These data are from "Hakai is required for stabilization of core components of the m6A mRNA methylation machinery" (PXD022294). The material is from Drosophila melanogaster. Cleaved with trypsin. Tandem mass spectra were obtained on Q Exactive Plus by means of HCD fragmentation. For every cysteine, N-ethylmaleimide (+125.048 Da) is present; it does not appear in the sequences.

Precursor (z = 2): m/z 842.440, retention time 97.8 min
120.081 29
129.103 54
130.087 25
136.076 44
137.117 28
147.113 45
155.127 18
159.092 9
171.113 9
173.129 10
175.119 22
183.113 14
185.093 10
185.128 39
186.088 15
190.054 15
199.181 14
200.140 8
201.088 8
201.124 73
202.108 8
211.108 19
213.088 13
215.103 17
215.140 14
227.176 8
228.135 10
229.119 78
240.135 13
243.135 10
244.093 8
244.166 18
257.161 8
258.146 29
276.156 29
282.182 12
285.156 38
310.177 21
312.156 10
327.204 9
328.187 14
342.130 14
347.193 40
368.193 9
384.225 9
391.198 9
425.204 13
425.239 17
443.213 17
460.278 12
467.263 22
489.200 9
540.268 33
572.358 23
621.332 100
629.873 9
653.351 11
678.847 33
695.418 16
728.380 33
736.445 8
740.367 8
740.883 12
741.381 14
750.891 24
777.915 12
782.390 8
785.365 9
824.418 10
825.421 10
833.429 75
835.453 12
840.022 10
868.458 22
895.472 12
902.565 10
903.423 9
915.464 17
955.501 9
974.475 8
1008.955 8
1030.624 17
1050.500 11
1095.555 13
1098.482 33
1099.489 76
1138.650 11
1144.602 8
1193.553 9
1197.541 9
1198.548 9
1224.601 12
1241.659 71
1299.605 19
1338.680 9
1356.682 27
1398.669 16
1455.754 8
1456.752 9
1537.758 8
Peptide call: EVVDPTKCNLLAEK [almost certain, 99%]
Molecular formula: C73H122N18O25S
Share of listed intensity explained: 54%
From protein: Alpha-2-HS-glycoprotein (AHSG, P12763)
Position in protein: 212-225
Neutral mass: 1682.865 Da
Stretches of unproven order: T6-K7, C8-L10
What each peak is: 147.113 [y1], 276.156 [y2], 347.193 [y3], 460.278 [y4], 915.464 [y7], 1144.602 [y9], 1241.659 [y10], 621.332 [y10++], 1356.682 [y11], 678.847 [y11++], 1455.754 [y12], 728.380 [y12++], 777.915 [y13++], 229.119 [b2], 328.187 [b3], 443.213 [b4], 540.268 [b5], 1224.601 [b10], 1537.758 [b13], 129.103 [y1-H2O], 130.087 [y1-NH3], 258.146 [y2-H2O], 1338.680 [y11-H2O], 211.108 [b2-H2O], 310.177 [b3-H2O], 425.204 [b4-H2O], 201.124 [a2], 833.429 [prec-H2O++], 185.093 [int. DP-CO], 185.128 [int. LA], 199.181 [int. LL-CO], 200.140 [int. NL-CO], 201.088 [int. AE], 213.088 [int. DP], 215.103 [int. VD], 227.176 [int. LL], 228.135 [int. NL], 312.156 [int. VDP], 327.204 [int. PTK], 782.390 [int. PTKCNL], 1456.752 [y12 iso1]